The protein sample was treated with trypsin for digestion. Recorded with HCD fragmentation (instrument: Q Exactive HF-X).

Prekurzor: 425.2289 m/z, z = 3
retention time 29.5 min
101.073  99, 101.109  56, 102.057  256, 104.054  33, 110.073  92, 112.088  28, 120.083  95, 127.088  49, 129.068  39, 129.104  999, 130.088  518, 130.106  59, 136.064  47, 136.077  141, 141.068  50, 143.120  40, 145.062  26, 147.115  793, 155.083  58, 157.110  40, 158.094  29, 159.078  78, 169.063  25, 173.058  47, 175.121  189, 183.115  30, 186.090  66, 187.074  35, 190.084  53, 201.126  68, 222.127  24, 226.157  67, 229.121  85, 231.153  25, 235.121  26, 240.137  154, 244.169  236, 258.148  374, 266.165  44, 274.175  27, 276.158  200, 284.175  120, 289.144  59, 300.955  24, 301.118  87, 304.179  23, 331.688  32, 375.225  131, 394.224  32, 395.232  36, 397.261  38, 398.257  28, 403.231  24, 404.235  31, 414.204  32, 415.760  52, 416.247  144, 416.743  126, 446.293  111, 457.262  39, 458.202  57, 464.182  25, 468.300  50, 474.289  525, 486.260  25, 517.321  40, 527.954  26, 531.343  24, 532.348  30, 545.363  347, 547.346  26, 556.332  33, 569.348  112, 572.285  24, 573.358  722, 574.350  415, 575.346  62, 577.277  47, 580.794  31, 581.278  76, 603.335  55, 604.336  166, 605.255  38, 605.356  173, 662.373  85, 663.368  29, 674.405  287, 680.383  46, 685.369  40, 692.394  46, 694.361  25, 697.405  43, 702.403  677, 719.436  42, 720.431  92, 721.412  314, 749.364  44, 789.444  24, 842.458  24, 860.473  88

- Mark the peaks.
  147.115 y1+ +K
284.175 y2+ +H
397.261 y3+ +I
468.300 y4+ +A
569.348 y5+ +T
697.405 y6+ +Q
860.473 y7+ +Y
580.794 y10++ +DGQ
229.121 b2+ +ID
414.204 b4+ +GQ
129.104 y1-H2O+
130.088 y1-NH3+
266.165 y2-H2O+
680.383 y6-NH3+
842.458 y7-H2O+
486.260 y8-NH3++
572.285 y10-NH3++
201.126 a2+
258.148 a3+
301.118 DGQ internal
464.182 DGQY internal
101.073 imm Q
101.109 imm K
110.073 imm H
136.077 imm Y
130.106 y1-H2O+ 13C

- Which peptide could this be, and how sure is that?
  IDGQYQTAIHK (99%)

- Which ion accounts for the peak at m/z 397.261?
  m/z 397.261 represents y3+, namely the last 3 residues (IHK), charge 1+.

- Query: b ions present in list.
  b2 and b4.

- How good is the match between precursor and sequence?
  The computed m/z is 425.2227; the error is therefore +14.6 ppm.